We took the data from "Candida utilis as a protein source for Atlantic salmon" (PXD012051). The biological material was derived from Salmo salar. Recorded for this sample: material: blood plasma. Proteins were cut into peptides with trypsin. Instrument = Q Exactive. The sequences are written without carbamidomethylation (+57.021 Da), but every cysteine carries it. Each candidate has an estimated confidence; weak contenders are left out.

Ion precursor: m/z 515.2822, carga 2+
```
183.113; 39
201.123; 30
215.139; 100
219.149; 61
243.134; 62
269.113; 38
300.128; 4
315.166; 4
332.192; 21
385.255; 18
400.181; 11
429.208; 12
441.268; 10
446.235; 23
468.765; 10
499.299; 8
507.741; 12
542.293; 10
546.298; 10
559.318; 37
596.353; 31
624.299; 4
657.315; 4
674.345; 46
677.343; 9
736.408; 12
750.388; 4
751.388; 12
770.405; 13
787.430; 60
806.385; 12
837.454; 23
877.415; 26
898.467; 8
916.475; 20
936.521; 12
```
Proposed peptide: LEIDLNGQK (confident)
Modified residues: none
Elemental formula: C44H76N12O16
Error: -0.4 ppm
Cleavages seen: 6 of 8
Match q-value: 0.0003
Protein's organism: Salmo salar
Measured neutral mass: 1028.550 Da
Residues the ladder does not order: G7-K9
Marked peaks:
```
183.113; 39 [unknown]
201.123; 30 [unknown]
215.139; 100 [a2]
219.149; 61 [unknown]
243.134; 62 [b2]
269.113; 38 [unknown]
300.128; 4 [internal-NGQ]
315.166; 4 [y3-NH3]
332.192; 21 [y3]
385.255; 18 [unknown]
400.181; 11 [internal-DLNG]
429.208; 12 [y4-NH3]
441.268; 10 [unknown]
446.235; 23 [y4]
468.765; 10 [unknown]
499.299; 8 [unknown]
507.741; 12 [unknown]
542.293; 10 [y5-NH3]
546.298; 10 [unknown]
559.318; 37 [y5]
596.353; 31 [unknown]
624.299; 4 [unknown]
657.315; 4 [y6-NH3]
674.345; 46 [y6]
677.343; 9 [unknown]
736.408; 12 [unknown]
750.388; 4 [unknown]
751.388; 12 [unknown]
770.405; 13 [y7-NH3]
787.430; 60 [y7]
806.385; 12 [unknown]
837.454; 23 [unknown]
877.415; 26 [unknown]
898.467; 8 [y8-H2O]
916.475; 20 [y8]
936.521; 12 [unknown]
```